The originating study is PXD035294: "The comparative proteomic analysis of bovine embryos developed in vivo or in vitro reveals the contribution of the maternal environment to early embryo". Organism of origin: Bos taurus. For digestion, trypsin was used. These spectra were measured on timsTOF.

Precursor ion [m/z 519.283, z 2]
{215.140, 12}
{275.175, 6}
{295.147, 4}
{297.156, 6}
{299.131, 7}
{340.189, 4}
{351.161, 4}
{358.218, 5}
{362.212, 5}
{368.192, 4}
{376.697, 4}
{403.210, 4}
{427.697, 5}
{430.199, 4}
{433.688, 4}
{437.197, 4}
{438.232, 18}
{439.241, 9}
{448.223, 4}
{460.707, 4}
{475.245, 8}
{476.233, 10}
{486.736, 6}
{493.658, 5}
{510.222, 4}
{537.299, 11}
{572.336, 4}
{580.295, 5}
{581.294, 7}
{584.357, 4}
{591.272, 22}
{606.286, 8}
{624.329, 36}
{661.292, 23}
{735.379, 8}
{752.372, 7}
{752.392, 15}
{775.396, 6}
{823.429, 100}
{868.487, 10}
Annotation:
y3+	275.175
y4+	438.232
y5+	537.299
y6+	624.329
y7+	752.392
y7++	376.697
y8+	823.429
b2+	215.140
y7-NH3+	735.379
y7-NH3++	368.192
y8-H2O++	403.210
Proposed peptides:
* TIAQSVYGAK	99%
PTMs: none; Calculated monoisotopic mass: 1036.5553 Da; Explained intensity: 52%; Bond coverage: 6 of 9; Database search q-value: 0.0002